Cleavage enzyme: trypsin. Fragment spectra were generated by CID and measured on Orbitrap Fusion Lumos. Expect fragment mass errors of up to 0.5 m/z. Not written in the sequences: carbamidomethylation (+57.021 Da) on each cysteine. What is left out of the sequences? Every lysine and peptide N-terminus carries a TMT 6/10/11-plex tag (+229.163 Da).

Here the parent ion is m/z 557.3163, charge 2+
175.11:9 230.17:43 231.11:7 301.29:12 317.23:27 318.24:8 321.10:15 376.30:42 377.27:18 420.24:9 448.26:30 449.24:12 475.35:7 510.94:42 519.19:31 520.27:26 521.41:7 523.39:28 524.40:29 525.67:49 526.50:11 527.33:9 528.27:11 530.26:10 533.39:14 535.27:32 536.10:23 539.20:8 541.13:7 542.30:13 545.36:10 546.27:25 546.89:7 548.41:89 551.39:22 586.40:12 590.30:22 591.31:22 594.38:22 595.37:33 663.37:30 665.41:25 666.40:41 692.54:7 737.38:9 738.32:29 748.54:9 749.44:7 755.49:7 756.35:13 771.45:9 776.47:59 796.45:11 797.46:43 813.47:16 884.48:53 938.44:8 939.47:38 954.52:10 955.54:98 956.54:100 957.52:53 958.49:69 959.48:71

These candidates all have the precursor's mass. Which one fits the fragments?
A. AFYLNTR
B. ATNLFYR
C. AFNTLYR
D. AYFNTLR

It's C: AFNTLYR.

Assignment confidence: very likely, 95%
Fragment ions: 175.11 is y1; 301.29 is b1; 420.24 is a2; 448.26 is b2; 449.24 is b2 isotope; 545.36 is b3-NH3; 548.41 is prec-H2O 2+; 663.37 is b4; 666.40 is y5; 776.47 is b5; 796.45 is y6-NH3; 813.47 is y6; 939.47 is b6